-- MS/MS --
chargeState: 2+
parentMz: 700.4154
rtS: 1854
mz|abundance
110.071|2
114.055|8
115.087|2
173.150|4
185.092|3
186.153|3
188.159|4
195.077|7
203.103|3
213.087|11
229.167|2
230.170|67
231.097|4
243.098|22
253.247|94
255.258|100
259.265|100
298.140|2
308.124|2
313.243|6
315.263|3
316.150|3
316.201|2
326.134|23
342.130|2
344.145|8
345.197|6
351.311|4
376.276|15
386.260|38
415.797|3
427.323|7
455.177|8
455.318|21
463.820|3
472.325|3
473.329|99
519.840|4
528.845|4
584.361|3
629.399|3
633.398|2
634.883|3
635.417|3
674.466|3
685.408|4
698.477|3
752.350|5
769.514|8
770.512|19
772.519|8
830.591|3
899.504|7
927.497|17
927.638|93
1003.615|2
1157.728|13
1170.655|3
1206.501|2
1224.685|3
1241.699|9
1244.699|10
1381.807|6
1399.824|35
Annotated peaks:
  376.28 y_1
  473.33 y_2
  830.59 y_3
  927.64 y_4
  528.85 y_5²⁺
  1157.73 y_6
  114.06 b_1
  243.10 b_2
  344.15 b_3
  927.50 b_6
  455.32 y_2-H2O
  519.84 y_5-H2O²⁺
  634.88 y_7-H2O²⁺
  326.13 b_3-H2O
  455.18 b_4-H2O
  316.15 a_3
  899.50 a_6
  1399.82 p
  584.36 int. EPK(tmt)
  685.41 int. TEPK(tmt)
  230.17 cleaved tag
Putative IDs: {"(ac)-AETEPK(tmt)PK(tmt)": 0.99}
Modified residues: acetylation on the N-terminus, a TMT 6/10/11-plex tag on K6 and a TMT 6/10/11-plex tag on K8; Elemental formula: C57[13C]8H108N12[15N]2O19; Calculated mass: 1398.8124 Da; Cleavages seen: 7 of 7; Protein: Uncharacterized protein (KIW84_045845, A0A9D4XJL4); Residues the ladder does not order: none

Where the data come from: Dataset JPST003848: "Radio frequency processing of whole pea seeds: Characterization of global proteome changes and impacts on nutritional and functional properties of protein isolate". Sample species: Lathyrus oleraceus subsp. oleraceus. Sample details: material: seed protein isolate. Protease: trypsin. Acquisition was done on Q Exactive.